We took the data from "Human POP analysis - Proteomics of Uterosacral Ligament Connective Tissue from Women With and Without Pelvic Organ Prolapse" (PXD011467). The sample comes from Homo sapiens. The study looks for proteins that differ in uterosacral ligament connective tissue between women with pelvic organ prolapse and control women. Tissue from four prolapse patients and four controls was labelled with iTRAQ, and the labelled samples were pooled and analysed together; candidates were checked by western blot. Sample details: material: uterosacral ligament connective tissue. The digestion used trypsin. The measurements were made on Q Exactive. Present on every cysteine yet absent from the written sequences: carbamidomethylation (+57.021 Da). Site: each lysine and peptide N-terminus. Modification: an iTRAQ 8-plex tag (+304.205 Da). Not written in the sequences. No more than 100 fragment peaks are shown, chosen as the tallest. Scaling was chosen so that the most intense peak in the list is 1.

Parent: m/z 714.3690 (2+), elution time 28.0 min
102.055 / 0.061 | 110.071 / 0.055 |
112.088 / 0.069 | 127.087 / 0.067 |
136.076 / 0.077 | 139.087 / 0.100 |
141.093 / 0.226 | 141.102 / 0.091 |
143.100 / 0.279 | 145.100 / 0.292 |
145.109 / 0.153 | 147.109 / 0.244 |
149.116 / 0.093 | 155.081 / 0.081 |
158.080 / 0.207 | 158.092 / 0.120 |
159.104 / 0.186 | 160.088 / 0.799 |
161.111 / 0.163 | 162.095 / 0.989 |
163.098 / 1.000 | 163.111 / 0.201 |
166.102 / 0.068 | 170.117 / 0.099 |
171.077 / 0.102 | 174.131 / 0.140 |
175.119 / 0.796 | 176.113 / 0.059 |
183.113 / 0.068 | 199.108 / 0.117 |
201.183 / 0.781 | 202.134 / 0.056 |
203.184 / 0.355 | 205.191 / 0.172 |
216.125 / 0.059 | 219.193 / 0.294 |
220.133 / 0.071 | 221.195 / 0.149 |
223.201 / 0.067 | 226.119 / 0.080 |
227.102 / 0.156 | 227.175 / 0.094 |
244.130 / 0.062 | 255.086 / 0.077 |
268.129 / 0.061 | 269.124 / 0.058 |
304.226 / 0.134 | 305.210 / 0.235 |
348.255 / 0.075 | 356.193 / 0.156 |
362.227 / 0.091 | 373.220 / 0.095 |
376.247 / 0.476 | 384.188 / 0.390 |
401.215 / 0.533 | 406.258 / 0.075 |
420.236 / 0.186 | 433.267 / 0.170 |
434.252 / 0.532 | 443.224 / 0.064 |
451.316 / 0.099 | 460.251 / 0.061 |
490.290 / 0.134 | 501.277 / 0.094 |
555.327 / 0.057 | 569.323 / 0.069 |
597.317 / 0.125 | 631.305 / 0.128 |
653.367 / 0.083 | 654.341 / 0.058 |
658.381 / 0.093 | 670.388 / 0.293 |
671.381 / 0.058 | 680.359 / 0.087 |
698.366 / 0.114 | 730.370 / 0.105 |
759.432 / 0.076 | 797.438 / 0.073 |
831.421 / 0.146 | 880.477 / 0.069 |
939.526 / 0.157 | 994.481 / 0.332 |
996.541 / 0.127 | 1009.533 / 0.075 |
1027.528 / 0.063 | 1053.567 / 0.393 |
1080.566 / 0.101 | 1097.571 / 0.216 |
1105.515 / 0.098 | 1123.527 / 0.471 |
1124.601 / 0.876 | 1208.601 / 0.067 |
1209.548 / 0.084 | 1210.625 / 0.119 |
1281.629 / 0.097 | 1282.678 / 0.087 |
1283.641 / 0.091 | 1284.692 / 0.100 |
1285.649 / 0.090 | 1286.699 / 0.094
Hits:
  EYTVTEPER	0.99
Elemental formula: C55[13C]7H98N15[15N]O22
Theoretical neutral mass: 1426.7247 Da
Error: -0.9 ppm
Bonds covered: 6 of 8
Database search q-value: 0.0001
Protein: Nidogen-1 (NID1, P14543)
Species: Homo sapiens
Neutral mass: 1426.723 Da
Marked peaks:
mz,ion
102.055,Imm-E
112.088,Imm-R-NH3
136.076,Imm-Y
158.092,y1-NH3
175.119,y1
384.188,y3-NH3
401.215,y3
406.258,a1
434.252,b1
569.323,a2
597.317,b2
631.305,y5
680.359,b3-H2O
698.366,b3
730.370,y6
797.438,b4
831.421,y7
880.477,b5-H2O
994.481,y8
1009.533,b6-H2O
1027.528,b6